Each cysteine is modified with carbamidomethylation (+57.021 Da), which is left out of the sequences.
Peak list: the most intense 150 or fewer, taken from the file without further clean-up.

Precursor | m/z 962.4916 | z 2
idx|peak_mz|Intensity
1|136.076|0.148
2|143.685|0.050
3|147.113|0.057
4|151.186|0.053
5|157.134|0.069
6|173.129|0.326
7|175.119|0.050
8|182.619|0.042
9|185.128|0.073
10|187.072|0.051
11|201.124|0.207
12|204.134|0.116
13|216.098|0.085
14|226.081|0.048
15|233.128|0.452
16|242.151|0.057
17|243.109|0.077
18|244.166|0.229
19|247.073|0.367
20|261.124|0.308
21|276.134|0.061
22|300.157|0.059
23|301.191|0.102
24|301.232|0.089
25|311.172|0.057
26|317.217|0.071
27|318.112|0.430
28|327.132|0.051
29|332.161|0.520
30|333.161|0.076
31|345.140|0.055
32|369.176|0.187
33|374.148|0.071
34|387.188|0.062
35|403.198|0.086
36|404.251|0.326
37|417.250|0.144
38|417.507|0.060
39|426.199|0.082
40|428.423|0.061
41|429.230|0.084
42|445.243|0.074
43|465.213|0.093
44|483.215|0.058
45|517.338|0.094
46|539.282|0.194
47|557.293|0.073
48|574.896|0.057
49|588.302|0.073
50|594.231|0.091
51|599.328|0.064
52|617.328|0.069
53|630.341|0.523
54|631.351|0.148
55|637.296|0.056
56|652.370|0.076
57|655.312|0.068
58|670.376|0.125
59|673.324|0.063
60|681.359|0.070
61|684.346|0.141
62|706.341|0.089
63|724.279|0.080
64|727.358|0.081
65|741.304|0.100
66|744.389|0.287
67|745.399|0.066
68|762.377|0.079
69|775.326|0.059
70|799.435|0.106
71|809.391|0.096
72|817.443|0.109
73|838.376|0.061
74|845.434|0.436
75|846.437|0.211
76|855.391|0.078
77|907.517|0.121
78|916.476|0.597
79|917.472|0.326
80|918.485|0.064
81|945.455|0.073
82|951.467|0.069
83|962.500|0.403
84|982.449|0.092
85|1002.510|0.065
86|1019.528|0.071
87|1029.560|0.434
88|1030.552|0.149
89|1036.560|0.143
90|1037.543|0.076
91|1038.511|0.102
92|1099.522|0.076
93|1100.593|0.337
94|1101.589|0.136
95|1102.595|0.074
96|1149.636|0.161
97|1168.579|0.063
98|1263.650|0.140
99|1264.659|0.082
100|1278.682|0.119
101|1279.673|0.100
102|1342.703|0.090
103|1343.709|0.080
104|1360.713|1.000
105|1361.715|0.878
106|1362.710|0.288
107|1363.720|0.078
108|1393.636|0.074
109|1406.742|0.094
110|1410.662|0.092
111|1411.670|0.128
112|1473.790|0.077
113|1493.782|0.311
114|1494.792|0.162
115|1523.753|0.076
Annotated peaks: Y immonium = 136.08 | y1 = 147.11 | y2 = 204.13 | b2 = 247.07 | y3 = 317.22 | b3 = 318.11 | y4 = 404.25 | y5 = 517.34 | b7 = 775.33 | y8 = 907.52 | y9-NH3 = 1019.53 | y9 = 1036.56 | y10 = 1149.64 | y11 = 1278.68 | y12 = 1406.74 | y13 = 1493.78 | y13 isotope = 1494.79
Best match: MDALSQELENYLISLGK
Confidence: confident
Mods: none; Molecular formula: C84H138N20O29S; Calculated monoisotopic mass: 1922.9659 Da; Precursor mass error: +1.4 ppm; Cleavages seen: 13 of 16; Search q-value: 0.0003; Species: Segatella baroniae; Residues the ladder does not order: M1-D2, N10-L12

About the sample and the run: The biological source of the sample is Segatella baroniae B14. Proteolysis was carried out with trypsin. Instrument: Q Exactive HF (fragmentation by HCD).